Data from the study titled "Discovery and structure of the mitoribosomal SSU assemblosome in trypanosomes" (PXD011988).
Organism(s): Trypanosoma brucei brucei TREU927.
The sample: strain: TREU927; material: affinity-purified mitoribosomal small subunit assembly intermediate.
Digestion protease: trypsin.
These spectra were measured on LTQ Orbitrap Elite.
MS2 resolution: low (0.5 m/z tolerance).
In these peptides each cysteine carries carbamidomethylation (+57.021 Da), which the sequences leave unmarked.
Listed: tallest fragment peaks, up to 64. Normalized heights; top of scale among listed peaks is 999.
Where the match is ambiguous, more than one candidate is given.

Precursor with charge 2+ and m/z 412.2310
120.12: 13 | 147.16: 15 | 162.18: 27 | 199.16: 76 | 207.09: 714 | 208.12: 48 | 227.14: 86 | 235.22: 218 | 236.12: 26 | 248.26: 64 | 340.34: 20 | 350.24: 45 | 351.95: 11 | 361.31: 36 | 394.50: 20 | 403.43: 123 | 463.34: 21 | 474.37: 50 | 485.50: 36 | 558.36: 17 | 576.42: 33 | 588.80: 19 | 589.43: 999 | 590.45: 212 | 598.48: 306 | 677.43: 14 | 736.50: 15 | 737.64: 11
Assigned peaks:
ion	m/z
y_1	147.16
y_2	248.26
y_3	361.31
y_4	474.37
y_5	589.43
b_2	235.22
b_3	350.24
b_4	463.34
b_5	576.42
b_6	677.43
b_5-H2O	558.36
a_2	207.09
parent-H2O^2	403.43
imm. F	120.12
y_5 13C	590.45
Best candidate: SFDLLTK, 99%
Modifications: none; Elemental formula: C38H62N8O12; Theoretical neutral mass: 822.4487 Da; Intensity explained: 79%; Backbone bonds with an ion: 5 of 6; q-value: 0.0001; Order taken from the database: S1-F2